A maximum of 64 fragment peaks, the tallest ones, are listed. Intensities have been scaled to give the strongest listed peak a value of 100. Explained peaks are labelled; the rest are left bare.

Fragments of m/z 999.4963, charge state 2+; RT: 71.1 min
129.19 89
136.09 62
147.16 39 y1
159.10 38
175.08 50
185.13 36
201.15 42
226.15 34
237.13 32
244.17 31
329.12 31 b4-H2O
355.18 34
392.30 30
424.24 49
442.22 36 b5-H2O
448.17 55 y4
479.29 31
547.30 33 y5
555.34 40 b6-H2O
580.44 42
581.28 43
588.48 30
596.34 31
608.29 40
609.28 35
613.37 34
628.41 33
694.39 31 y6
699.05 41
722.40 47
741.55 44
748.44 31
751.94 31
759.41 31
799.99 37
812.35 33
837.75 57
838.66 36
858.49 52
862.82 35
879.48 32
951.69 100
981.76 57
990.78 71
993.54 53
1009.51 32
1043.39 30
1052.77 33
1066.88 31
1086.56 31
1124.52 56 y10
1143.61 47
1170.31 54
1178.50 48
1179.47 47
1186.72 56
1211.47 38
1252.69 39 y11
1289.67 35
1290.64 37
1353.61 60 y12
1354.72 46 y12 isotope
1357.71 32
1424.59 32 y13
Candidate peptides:
1. STASLLATQESDVM[+15.9949]VGPFK with an M+1 precursor [75%]
Precursor neutral mass: 1996.978 Da (M+1 peak)

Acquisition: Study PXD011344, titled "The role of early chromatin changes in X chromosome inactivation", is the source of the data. The sample was obtained from Mus musculus. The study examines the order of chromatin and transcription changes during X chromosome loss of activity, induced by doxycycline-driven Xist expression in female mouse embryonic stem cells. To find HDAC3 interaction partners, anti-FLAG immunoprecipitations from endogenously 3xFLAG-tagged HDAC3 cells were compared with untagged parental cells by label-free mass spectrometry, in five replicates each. Conditions of this sample: strain: TX1072 female embryonic stem cell line or derived clone; material: embryonic stem cell nuclear extract; extract: anti-FLAG immunoprecipitation, on-bead digest. Digestion of the proteins employed trypsin. MS/MS on Orbitrap Fusion, fragmentation by HCD. Expect fragment mass errors of up to 0.5 m/z.